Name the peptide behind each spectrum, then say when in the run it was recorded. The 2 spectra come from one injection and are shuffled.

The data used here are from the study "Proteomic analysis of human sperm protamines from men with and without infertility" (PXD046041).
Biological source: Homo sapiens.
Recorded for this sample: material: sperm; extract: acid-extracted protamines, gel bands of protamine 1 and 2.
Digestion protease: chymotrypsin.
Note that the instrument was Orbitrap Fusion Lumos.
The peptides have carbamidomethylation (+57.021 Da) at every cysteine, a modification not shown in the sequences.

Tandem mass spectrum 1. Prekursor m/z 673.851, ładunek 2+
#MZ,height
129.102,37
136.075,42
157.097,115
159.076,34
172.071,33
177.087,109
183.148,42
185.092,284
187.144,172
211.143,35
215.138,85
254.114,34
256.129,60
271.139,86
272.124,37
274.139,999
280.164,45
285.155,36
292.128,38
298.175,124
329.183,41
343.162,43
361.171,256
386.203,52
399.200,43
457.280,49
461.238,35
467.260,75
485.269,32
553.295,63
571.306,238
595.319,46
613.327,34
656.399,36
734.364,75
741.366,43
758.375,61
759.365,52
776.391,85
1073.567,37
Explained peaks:
m/z 129.102: int(GV-28)
m/z 136.075: immonium Y
m/z 157.097: int(GV)
m/z 159.076: y2-18
m/z 172.071: int(NG)
m/z 177.087: y2
m/z 183.148: int(PL-28)
m/z 185.092: int(SP)
m/z 187.144: a2
m/z 211.143: int(PL)
m/z 215.138: b2
m/z 254.114: int(SPS-18)
m/z 256.129: y3-18
m/z 271.139: int(NGV)
m/z 272.124: int(SPS)
m/z 274.139: y3
m/z 280.164: int(PLS-18)
m/z 285.155: int(ING)
m/z 292.128: int(QY)
m/z 298.175: int(PLS)
m/z 329.183: b3
m/z 343.162: y4-18
m/z 361.171: y4
m/z 386.203: b4
m/z 399.200: int(NGVQ)
m/z 461.238: int(YPLS)
m/z 467.260: b5-18
m/z 485.269: b5
m/z 553.295: y6-18
m/z 571.306: y6
m/z 595.319: b6-18
m/z 613.327: b6
m/z 734.364: y7
m/z 758.375: b7-18
m/z 759.365: b7-17
m/z 776.391: b7
m/z 1073.567: b10
Assignment: TINGVQYPLSPSA [0.99]
Elution time: 21.5 minutes

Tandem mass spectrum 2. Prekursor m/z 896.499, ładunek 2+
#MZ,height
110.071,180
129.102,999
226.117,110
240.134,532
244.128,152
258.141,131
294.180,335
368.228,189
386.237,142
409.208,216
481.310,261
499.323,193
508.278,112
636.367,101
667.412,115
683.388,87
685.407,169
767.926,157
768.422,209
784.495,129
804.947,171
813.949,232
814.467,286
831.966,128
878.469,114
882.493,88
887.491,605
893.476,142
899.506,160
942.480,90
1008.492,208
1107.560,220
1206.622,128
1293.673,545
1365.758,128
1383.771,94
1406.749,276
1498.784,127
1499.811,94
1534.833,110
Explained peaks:
m/z 240.134: b2-18
m/z 244.128: int(DK)
m/z 258.141: b2
m/z 294.180: y2
m/z 368.228: b3-18
m/z 386.237: b3
m/z 409.208: y3
m/z 481.310: b4-18
m/z 499.323: b4
m/z 508.278: y4
m/z 636.367: y5
m/z 667.412: b6-18
m/z 683.388: b12-18(2+)
m/z 685.407: b6
m/z 767.926: y13(2+)
m/z 768.422: y13(2+) M+1
m/z 784.495: b7
m/z 804.947: b14-18(2+)
m/z 813.949: b14(2+)
m/z 831.966: y14(2+)
m/z 882.493: b8-17
m/z 887.491: precursor-18(2+)
m/z 893.476: y7
m/z 899.506: b8
m/z 1008.492: y8
m/z 1107.560: y9
m/z 1206.622: y10
m/z 1293.673: y11
m/z 1365.758: b12-18
m/z 1383.771: b12
m/z 1406.749: y12
m/z 1498.784: b13
m/z 1534.833: y13
Assignment: Q(deam)KKLSVVDQEKVDKF [0.99]
Elution time: 15.4 minutes